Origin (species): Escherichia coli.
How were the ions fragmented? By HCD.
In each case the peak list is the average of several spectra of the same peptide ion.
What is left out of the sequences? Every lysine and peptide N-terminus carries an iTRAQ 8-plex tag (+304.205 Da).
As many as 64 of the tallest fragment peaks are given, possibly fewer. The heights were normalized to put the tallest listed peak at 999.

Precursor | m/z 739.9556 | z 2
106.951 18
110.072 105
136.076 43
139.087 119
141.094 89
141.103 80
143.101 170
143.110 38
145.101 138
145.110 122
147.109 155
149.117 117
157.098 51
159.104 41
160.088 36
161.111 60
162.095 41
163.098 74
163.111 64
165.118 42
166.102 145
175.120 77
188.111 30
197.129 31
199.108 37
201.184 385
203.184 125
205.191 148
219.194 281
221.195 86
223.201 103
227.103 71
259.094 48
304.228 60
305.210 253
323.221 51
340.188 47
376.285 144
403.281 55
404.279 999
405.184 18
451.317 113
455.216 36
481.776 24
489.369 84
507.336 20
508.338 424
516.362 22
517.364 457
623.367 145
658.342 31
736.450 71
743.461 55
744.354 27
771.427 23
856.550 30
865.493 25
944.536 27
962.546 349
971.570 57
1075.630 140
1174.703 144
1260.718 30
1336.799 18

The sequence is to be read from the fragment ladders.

The precursor's neutral mass is 1477.897 Da, given m/z 739.9556 and charge 2+.

y ladder, read from the C-terminal end, beginning with water plus a proton (19.018):
y1 451.317: +432.299 = K(+304.21)
y2 508.338: +57.021 = G
y3 623.367: +115.029 = a mass that would fit D
y4 736.450: +113.083 = L/I
y5 865.493: +129.043 = E
y6 962.546: +97.053 = P
y7 1075.630: +113.084 = L/I
From the last y ion to the intact peptide (MH+): 403.27 = V with the terminal +304.21

The b series goes from the N-terminus, and its starting value is a proton (1.007):
b1 404.279: +403.272 = V with the terminal +304.21
b2 517.364: +113.085 = L/I
b4 743.461: +226.097 = possibly E + P
b5 856.550: +113.089 = L/I
b6 971.570: +115.020 = a mass that would fit D
End of the b ladder to MH+ - H2O: 489.32 = possibly G + K(+304.21)

The steps fix VLPEL{115.020}GK, where a mass stands for residues that they leave open. L is written for L/I.

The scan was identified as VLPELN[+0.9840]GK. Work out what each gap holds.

115.020 Da is N[+0.9840], whose residues add up to 115.027.
The whole peptide comes to 1477.897 Da, against 1477.897 measured.

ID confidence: 0.99
Labelled peaks: 199.11 -> int(PE-28), 227.10 -> int(PE), 305.21 -> intact tag, 340.19 -> int(LPE), 376.29 -> a1, 404.28 -> b1, 451.32 -> y1, 455.22 -> int(PELN[+0.9840]), 481.78 -> y6(2+), 489.37 -> a2, 508.34 -> y2, 517.36 -> b2, 623.37 -> y3, 736.45 -> y4, 743.46 -> b4, 856.55 -> b5, 865.49 -> y5, 944.54 -> y6-18, 962.55 -> y6, 971.57 -> b6, 1075.63 -> y7